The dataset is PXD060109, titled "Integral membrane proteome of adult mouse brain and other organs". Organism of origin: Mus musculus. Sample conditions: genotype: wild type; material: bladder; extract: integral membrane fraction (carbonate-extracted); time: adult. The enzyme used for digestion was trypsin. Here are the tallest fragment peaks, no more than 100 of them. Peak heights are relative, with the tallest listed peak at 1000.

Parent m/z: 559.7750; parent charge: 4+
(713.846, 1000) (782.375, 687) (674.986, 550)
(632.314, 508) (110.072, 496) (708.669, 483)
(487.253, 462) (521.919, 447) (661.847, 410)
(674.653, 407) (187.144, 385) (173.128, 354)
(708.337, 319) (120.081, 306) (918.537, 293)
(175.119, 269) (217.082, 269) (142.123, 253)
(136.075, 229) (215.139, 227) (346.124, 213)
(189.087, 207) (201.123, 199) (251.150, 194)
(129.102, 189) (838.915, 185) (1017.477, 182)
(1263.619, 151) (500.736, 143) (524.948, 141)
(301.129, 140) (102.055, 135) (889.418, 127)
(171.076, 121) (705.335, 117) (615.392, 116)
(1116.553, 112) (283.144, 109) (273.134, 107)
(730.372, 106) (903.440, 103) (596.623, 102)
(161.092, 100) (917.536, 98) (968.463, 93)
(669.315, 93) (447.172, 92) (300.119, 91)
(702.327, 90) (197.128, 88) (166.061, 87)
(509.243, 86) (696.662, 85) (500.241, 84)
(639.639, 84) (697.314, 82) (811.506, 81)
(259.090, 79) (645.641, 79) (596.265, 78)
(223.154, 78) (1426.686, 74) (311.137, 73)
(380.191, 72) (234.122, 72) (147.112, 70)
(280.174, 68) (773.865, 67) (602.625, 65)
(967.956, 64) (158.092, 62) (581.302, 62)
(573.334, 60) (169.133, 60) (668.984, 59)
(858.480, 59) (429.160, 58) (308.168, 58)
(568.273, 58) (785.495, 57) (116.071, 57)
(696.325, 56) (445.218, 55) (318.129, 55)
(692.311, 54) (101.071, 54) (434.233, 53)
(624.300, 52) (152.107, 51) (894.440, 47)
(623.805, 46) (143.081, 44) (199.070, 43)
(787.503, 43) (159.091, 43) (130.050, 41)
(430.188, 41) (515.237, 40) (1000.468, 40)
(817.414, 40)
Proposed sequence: ITSEELHYFVQNH(cam)FTSAR - 0.75
Measured neutral mass: 2235.071 Da
Fragment ions: 713.846 is y11++, 782.375 is y12++, 674.986 is y16+++ isotope, 632.314 is y10++, 110.072 is imm. H, 708.669 is y17+++ isotope, 521.919 is y12+++, 674.653 is y16+++, 187.144 is a2, 708.337 is y17+++, 120.081 is imm. F, 175.119 is y1, 217.082 is SE internal, 136.075 is imm. Y, 215.139 is b2, 346.124 is SEE internal, 189.087 is TS internal, 251.150 is LH internal, 838.915 is y13++, 1017.477 is y8, 1263.619 is y10, 500.736 is y8-NH3++, 301.129 is HY internal, 102.055 is imm. E, 889.418 is y7, 171.076 is TS-H2O internal, 705.335 is y11-NH3++, 1116.553 is y9, 283.144 is YF-CO internal, 273.134 is HY-CO internal, 903.440 is y14++, 161.092 is TS-CO internal, 968.463 is y15++ isotope, 447.172 is TSEE internal, 300.119 is TSE-H2O internal, 197.128 is b2-H2O, 509.243 is y8++, 500.241 is y8-H2O++, 259.090 is EE internal, 645.641 is y15+++, 223.154 is LH-CO internal, 1426.686 is y11, 311.137 is YF internal, 380.191 is ELH internal, 773.865 is y12-NH3++, 602.625 is y14+++, 967.956 is y15++, 158.092 is y1-NH3, 581.302 is y5, 445.218 is y7++, 318.129 is TSE internal, 101.071 is imm. Q, 434.233 is y4, 894.440 is y14-H2O++, 623.805 is y10-NH3++, 199.070 is SE-H2O internal, 1000.468 is y8-NH3